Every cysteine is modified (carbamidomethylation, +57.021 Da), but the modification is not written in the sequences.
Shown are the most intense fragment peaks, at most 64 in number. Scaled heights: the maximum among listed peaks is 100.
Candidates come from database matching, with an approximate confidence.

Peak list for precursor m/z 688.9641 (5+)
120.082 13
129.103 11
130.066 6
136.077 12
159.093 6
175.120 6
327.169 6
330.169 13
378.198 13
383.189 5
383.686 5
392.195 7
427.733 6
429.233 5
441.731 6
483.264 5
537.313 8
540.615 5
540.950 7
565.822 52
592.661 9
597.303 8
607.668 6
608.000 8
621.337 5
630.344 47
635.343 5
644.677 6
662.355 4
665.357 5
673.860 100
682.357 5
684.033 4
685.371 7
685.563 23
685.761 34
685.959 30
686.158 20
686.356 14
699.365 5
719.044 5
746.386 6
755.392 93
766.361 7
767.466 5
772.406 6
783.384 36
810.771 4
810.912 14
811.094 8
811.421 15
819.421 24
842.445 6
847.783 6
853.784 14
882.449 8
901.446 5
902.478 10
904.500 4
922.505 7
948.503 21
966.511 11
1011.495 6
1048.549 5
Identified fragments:
| m/z | ion |
|---|---|
| 175.12 | y1 +R |
| 537.31 | y9++ |
| 565.82 | y10++ +G |
| 630.34 | y11++ +E |
| 673.86 | y12++ +S |
| 755.39 | y13++ +Y |
| 819.42 | y14++ +Q |
| 719.04 | y18+++ |
| 810.77 | y20+++ +FK |
| 853.78 | y21+++ +E |
| 483.26 | b5 |
| 597.30 | b6 +N |
| 783.38 | b7 +W |
| 392.20 | b7++ |
| 882.45 | b8 +V |
| 441.73 | b8++ |
| 1011.50 | b9 +E |
| 772.41 | b13++ |
| 902.48 | b15++ +FL |
| 966.51 | b16++ +Q |
| 644.68 | b16+++ |
| 621.34 | y11-H2O++ |
| 746.39 | y13-H2O++ |
| 810.91 | y14-NH3++ |
| 766.36 | b7-NH3 |
| 383.19 | b7-H2O++ |
| 383.69 | b7-NH3++ |
| 699.37 | b12-NH3++ |
| 685.56 | prec-NH3^5 |
| 120.08 | F immonium |
| 136.08 | Y immonium |
| 159.09 | W immonium |
| 685.76 | prec-NH3^5 13C |
| 685.96 | prec-NH3^5 13C2 |
| 686.16 | prec-NH3^5 13C3 |
| 811.42 | y14-NH3++ 13C |
Possible peptides:
- [Gln->pyro-Glu]-QGSVKNWVEFKKEFLQYSEGTLSREAIQR (99%)
Elemental formula: C155H238N42O47; Calculated monoisotopic mass: 3439.7525 Da; Precursor error: +9.2 ppm; Share of listed intensity explained: 76%; Backbone bonds with an ion: 14 of 28; Species: Homo sapiens; Observed mass: 3439.784 Da

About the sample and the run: The origin of the sample is Homo sapiens. Enzymatic digestion was performed using trypsin. Fragmentation technique: HCD.